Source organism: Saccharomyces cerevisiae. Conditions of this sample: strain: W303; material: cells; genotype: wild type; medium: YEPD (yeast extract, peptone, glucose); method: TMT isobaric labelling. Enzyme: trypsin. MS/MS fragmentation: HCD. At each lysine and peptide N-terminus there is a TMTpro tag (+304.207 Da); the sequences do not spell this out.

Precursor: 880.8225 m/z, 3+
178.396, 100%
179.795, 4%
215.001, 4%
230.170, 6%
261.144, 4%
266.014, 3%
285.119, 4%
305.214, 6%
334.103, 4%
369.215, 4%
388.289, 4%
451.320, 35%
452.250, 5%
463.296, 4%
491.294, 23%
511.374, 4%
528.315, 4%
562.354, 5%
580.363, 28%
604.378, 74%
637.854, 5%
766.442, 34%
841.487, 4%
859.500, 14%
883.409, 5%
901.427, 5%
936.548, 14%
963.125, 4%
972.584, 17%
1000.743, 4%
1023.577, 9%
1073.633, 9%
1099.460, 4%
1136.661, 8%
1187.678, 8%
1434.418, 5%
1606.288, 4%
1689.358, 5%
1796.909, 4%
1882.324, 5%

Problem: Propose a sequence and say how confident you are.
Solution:
- WIPGTLTNSTEISGIWEK (0.99)

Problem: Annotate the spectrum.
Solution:
305.214  whole tag
369.215  internal IPGT
451.320  y1
463.296  a1
491.294  b1
562.354  y2-H2O
580.363  y2
604.378  b2
766.442  y3
841.487  b5-H2O
859.500  b5
936.548  y5
972.584  b6
1023.577  y6
1073.633  b7
1136.661  y7
1187.678  b8